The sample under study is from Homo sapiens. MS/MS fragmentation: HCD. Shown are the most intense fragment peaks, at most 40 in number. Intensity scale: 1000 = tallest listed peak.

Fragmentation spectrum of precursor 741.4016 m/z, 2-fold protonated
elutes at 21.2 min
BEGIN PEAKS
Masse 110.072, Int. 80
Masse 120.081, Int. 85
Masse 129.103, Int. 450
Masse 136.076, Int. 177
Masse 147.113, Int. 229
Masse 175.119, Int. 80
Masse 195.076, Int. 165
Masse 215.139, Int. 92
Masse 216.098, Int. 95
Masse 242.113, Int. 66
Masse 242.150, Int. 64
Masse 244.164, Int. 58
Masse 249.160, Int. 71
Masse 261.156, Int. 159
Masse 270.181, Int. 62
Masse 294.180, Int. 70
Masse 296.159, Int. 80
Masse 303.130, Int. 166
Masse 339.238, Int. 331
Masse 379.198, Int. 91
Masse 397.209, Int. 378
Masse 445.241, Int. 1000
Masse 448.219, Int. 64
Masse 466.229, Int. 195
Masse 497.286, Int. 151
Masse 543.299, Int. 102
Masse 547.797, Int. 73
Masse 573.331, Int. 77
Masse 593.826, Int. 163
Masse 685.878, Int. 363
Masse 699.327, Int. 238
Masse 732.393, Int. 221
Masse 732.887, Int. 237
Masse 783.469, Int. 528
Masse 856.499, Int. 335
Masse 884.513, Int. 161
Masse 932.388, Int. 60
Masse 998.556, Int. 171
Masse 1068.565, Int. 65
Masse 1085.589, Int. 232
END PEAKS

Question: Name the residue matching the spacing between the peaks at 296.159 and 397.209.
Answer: For a gap of 101.050, the match is threonine (T), with residue mass 101.048.

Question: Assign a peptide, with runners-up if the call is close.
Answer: [Gln->pyro-Glu]-QALTSNTPLKPSNK, confident, 99%

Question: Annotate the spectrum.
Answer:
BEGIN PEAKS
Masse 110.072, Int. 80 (unknown)
Masse 120.081, Int. 85 (unknown)
Masse 129.103, Int. 450 (y1-H2O)
Masse 136.076, Int. 177 (unknown)
Masse 147.113, Int. 229 (y1)
Masse 175.119, Int. 80 (unknown)
Masse 195.076, Int. 165 (unknown)
Masse 215.139, Int. 92 (internal LT)
Masse 216.098, Int. 95 (internal NT)
Masse 242.113, Int. 66 (unknown)
Masse 242.150, Int. 64 (unknown)
Masse 244.164, Int. 58 (unknown)
Masse 249.160, Int. 71 (unknown)
Masse 261.156, Int. 159 (y2)
Masse 270.181, Int. 62 (unknown)
Masse 294.180, Int. 70 (unknown)
Masse 296.159, Int. 80 (b3)
Masse 303.130, Int. 166 (internal TSN)
Masse 339.238, Int. 331 (internal PLK)
Masse 379.198, Int. 91 (b4-H2O)
Masse 397.209, Int. 378 (b4)
Masse 445.241, Int. 1000 (y4)
Masse 448.219, Int. 64 (unknown)
Masse 466.229, Int. 195 (b5-H2O)
Masse 497.286, Int. 151 (unknown)
Masse 543.299, Int. 102 (y10²⁺)
Masse 547.797, Int. 73 (unknown)
Masse 573.331, Int. 77 (y5)
Masse 593.826, Int. 163 (y11²⁺)
Masse 685.878, Int. 363 (y13²⁺)
Masse 699.327, Int. 238 (b7)
Masse 732.393, Int. 221 (precursor-H2O²⁺)
Masse 732.887, Int. 237 (precursor-NH3²⁺)
Masse 783.469, Int. 528 (y7)
Masse 856.499, Int. 335 (unknown)
Masse 884.513, Int. 161 (y8)
Masse 932.388, Int. 60 (unknown)
Masse 998.556, Int. 171 (y9)
Masse 1068.565, Int. 65 (y10-NH3)
Masse 1085.589, Int. 232 (y10)
END PEAKS

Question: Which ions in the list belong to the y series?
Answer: y1, y2, y4, y5, y7, y8, y9, y10, y11 and y13.

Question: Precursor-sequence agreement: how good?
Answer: The calculated m/z comes out at 741.4016, for an error of +0.1 ppm.

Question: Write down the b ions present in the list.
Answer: b3, b4 and b7.